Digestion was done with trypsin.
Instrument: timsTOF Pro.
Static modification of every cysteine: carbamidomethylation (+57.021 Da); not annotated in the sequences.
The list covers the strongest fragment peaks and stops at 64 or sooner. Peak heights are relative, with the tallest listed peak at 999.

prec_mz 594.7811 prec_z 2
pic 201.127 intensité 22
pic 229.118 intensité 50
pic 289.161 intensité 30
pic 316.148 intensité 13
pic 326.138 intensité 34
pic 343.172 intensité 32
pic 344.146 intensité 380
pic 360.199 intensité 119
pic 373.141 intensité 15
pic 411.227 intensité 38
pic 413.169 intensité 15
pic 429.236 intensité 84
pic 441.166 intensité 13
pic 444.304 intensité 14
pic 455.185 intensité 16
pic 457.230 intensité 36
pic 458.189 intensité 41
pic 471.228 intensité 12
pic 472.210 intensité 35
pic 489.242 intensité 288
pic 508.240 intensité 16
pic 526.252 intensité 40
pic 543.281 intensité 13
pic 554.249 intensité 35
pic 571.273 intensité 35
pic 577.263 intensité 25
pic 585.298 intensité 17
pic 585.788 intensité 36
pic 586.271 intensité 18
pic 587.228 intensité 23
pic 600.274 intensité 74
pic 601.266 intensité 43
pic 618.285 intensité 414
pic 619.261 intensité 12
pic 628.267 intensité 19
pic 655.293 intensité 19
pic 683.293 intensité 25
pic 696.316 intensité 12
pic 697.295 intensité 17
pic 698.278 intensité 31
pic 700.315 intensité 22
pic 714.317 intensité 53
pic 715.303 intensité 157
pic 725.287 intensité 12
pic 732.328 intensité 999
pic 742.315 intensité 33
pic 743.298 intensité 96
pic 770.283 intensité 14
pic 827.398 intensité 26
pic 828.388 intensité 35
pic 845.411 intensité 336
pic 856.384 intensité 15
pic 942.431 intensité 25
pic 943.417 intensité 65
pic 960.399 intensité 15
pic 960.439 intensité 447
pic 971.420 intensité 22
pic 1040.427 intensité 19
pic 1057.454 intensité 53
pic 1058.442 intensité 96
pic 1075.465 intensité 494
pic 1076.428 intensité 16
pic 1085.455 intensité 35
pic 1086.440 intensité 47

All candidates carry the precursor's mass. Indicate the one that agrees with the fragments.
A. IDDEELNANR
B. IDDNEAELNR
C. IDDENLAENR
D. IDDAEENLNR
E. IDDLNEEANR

IDDLNEEANR, candidate E.

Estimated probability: 0.99
Assignments:
b2 229.118
y2 289.161
a3 316.148
b3-18 326.138
y3-17 343.172
b3 344.146
y3 360.199
a4 429.236
b4 457.230
internal DDLN 458.189
y4-18 471.228
y4 489.242
a5 543.281
b5-17 554.249
b5 571.273
precursor-17^2 586.271
y5-18 600.274
y5 618.285
b6-17 683.293
b6 700.315
y6-18 714.317
y6-17 715.303
y6 732.328
y7-18 827.398
y7-17 828.388
y7 845.411
y8-18 942.431
y8-17 943.417
y8 960.439
y9-18 1057.454
y9-17 1058.442
y9 1075.465